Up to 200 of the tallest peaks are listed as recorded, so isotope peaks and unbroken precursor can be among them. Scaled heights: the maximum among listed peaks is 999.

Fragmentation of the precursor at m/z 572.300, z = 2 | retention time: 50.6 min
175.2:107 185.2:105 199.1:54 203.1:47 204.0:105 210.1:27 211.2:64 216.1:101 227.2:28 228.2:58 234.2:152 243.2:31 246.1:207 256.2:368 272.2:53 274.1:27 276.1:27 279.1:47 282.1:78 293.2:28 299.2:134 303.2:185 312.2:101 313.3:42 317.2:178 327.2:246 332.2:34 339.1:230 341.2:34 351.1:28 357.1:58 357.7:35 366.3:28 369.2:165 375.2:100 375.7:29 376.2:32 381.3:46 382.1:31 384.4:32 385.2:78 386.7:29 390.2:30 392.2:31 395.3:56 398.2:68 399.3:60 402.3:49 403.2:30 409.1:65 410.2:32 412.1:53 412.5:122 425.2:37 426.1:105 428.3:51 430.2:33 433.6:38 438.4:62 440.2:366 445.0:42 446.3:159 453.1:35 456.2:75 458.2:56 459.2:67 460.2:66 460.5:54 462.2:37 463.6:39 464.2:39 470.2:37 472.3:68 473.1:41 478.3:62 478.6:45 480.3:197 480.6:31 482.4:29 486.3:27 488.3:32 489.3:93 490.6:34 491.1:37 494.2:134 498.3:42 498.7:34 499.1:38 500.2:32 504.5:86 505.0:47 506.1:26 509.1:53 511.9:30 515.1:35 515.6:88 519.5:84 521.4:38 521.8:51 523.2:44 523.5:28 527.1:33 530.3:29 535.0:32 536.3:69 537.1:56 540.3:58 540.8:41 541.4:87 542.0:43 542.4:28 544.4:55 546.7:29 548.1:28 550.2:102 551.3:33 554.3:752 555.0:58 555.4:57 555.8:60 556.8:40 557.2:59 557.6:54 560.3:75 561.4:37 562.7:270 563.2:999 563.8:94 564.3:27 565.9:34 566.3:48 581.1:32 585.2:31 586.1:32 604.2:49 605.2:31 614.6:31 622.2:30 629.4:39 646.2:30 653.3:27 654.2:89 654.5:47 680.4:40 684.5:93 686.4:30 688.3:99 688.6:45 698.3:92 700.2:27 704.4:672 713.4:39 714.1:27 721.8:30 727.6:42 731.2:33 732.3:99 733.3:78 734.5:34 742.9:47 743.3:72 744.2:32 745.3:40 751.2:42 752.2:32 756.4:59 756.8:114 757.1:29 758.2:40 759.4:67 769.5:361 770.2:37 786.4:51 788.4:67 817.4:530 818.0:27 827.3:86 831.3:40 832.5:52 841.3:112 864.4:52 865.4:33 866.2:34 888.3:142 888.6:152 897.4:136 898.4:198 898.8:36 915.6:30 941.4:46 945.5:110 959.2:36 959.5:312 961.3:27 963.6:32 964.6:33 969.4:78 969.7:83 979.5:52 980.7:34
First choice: LAAALEEEAAR (prob. 99%)
Modified residues: none | Monoisotopic mass: 1142.5932 Da | Share of listed intensity explained: 32% | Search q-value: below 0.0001 | Protein: Plastid lipid-associated protein/fibrillin conserved domain-containing protein (AB1Y20_010213, A0AB34K498) | Position in protein: 71-81 | Species: Prymnesium parvum | Order not shown by the fragments: L1-A2
Peaks accounted for: 563.2: prec-18^2, 704.4: y6, 817.4: y7, 256.2: b3, 440.2: b5, 959.5: y9, 327.2: b4, 246.1: y2, 898.4: b9, 480.3: y9^2, 317.2: y3, 446.3: y4, 888.6: y8, 299.2: a4 or y3-18, 175.2: y1, 185.2: b2, 698.3: b7, 827.3: b8

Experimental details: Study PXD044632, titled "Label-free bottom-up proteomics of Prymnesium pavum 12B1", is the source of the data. Material from Prymnesium parvum was analysed. Experimental condition: strain: 12B1; material: lyophilized cell pellet; extract: tryptic peptides (urea/SDS lysate). Enzymatic digestion was performed using trypsin. Note that the data were acquired on Orbitrap Fusion with CID fragmentation. Low-resolution MS/MS; allow 0.5 m/z on fragment masses.